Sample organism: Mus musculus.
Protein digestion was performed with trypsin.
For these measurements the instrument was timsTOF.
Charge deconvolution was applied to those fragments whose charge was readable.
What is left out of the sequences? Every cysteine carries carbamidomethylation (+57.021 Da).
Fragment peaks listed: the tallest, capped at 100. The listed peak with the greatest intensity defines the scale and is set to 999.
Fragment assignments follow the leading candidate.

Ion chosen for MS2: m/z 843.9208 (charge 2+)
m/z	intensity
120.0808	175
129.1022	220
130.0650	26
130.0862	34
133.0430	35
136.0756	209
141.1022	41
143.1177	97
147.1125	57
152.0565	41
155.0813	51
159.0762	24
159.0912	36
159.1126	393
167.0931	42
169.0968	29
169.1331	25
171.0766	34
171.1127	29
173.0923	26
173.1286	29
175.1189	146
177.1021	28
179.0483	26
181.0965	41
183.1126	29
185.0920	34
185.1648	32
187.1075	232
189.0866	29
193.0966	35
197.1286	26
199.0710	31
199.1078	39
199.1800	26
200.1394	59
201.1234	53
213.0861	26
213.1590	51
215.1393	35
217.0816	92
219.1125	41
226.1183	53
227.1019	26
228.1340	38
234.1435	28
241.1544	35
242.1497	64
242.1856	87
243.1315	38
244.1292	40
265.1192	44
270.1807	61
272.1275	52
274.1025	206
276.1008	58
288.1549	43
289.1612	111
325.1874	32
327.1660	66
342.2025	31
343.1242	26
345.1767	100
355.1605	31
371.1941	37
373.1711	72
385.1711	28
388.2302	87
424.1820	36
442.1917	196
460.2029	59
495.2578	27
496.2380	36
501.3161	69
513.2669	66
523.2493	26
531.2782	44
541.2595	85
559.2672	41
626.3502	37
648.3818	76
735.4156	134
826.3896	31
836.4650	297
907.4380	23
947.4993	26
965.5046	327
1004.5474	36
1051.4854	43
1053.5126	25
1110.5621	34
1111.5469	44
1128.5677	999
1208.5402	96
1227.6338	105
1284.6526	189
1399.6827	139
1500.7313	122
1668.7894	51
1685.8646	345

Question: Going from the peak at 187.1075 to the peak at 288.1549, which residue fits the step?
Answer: With a residue mass of 101.0477, threonine (T) matches the gap of 101.0474.

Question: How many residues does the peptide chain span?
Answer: A total of 15 residues.

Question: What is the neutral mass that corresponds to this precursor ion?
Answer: In daltons, 1685.827, from (m/z − 1.00728) × 2.

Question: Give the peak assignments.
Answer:
m/z 120.0808: Imm-F
m/z 136.0756: Imm-Y
m/z 159.1126: a2
m/z 169.0968: b2-H2O
m/z 171.0766: int(TS-H2O)
m/z 173.1286: int(VT-CO)
m/z 175.1189: y1
m/z 183.1126: int(VT-H2O)
m/z 185.1648: int(LV-CO)
m/z 187.1075: b2
m/z 189.0866: int(TS)
m/z 199.0710: int(TD-H2O)
m/z 201.1234: int(VT)
m/z 213.1590: int(LV)
m/z 217.0816: int(TD)
m/z 274.1025: int(TDG)
m/z 288.1549: b3
m/z 289.1612: y2
m/z 373.1711: int(VTDG)
m/z 385.1711: b4-H2O
m/z 388.2302: y3
m/z 442.1917: b5-H2O
m/z 460.2029: b5
m/z 501.3161: y4
m/z 531.2782: a6
m/z 541.2595: b6-H2O
m/z 559.2672: b6
m/z 648.3818: y5
m/z 735.4156: y6
m/z 836.4650: y7
m/z 947.4993: y8-H2O
m/z 965.5046: y8
m/z 1110.5621: y9-H2O
m/z 1111.5469: y9-NH3
m/z 1128.5677: y9
m/z 1227.6338: y10
m/z 1284.6526: y11
m/z 1399.6827: y12
m/z 1500.7313: y13

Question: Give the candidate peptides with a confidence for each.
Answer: SVTDGVYETSFLVNR
Probability correct: 99%
Could also be: none in contention

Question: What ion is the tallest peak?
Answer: m/z 1128.5677 is assigned as y9, that is, the last 9 residues (YETSFLVNR), charge 1+.

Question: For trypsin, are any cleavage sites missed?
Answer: None present.